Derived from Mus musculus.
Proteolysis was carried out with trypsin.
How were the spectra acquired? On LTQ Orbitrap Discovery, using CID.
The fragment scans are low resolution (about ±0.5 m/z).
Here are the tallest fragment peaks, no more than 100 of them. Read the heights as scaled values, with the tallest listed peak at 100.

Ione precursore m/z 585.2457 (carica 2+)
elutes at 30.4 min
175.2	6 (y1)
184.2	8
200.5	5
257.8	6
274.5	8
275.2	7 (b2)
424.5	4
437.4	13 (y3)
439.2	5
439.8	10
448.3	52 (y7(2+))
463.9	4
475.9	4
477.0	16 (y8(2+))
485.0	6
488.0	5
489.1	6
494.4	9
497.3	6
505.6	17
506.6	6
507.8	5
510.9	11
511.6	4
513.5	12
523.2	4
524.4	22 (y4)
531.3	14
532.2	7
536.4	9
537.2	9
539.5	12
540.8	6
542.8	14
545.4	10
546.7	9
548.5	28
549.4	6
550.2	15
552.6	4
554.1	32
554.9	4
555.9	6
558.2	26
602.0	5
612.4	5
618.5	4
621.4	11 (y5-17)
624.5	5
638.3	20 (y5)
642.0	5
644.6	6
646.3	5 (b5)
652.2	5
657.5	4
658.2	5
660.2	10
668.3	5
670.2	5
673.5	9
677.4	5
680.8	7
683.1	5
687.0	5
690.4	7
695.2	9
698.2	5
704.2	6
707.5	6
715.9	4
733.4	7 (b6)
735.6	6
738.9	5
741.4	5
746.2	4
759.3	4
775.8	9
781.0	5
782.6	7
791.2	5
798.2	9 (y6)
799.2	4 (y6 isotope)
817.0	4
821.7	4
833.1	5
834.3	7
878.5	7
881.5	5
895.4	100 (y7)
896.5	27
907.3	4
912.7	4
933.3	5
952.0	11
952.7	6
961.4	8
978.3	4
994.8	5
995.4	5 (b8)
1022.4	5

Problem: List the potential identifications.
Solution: (cam)-C(cam)GPC(cam)NSYVR (90%)

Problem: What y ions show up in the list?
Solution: y1, y3, y4, y5, y6, y7 and y8.

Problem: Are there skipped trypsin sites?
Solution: There are none.

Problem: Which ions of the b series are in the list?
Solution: b2, b5, b6 and b8.